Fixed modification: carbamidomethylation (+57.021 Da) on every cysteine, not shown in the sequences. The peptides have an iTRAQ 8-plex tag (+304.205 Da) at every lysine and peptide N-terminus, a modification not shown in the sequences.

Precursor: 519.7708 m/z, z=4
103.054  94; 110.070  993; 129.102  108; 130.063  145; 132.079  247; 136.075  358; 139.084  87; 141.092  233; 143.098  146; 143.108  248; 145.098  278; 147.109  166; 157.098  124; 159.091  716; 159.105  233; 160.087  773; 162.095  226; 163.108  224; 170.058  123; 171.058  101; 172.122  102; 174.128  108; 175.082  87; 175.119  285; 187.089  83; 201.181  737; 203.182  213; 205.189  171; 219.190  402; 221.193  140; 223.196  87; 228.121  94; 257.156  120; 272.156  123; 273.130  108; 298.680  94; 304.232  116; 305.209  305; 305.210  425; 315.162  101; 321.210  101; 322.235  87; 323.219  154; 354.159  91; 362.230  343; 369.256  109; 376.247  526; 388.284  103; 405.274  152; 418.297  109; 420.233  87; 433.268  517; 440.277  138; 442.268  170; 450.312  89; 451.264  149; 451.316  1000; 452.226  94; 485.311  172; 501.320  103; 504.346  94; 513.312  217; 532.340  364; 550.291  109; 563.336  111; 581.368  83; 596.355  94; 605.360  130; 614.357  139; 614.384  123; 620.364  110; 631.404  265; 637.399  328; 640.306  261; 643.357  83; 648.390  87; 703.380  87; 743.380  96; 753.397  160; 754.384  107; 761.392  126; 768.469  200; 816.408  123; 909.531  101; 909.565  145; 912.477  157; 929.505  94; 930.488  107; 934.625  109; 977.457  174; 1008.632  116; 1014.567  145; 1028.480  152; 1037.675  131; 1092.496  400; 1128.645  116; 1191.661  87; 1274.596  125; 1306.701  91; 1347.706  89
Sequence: AHTM[Oxidation]TDDVTFWK
Confidence: firm
Alternative assignments: none in contention
Modified residues: oxidation on M4
Formula: C79[13C]14H142N22[15N]2O27S
Error: -3.2 ppm
Matched intensity: 30%
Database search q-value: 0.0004
Observed mass: 2075.054 Da
Annotation: 110.070 [immonium H], 159.091 [immonium W], 257.156 [b(2)²⁺], 298.680 [b(3)-H2O²⁺], 305.210 [whole tag], 376.247 [b(1)], 451.316 [y(1)], 485.311 [a(2)], 513.312 [b(2)], 596.355 [b(3)-H2O], 614.357 [b(3)], 620.364 [y(2)-NH3], 637.399 [y(2)], 743.380 [b(4)-H2O], 761.392 [b(4)], 977.457 [b(6)], 1092.496 [b(7)], 1274.596 [b(9)-H2O]

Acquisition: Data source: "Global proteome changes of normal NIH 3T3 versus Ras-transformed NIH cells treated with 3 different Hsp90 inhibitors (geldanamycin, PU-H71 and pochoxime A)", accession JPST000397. Species sampled: Mus musculus. Experimental condition: material: cultured fibroblast cells; time: 24 h treatment; medium: DMEM with 10% fetal bovine serum; mixed in run: normal NIH-3T3 and Ras-transformed NIH-3T3 cells treated with vehicle (DMSO), geldanamycin, PU-H71 or pochoxime A. Protease used: trypsin. Acquired on TripleTOF 5600.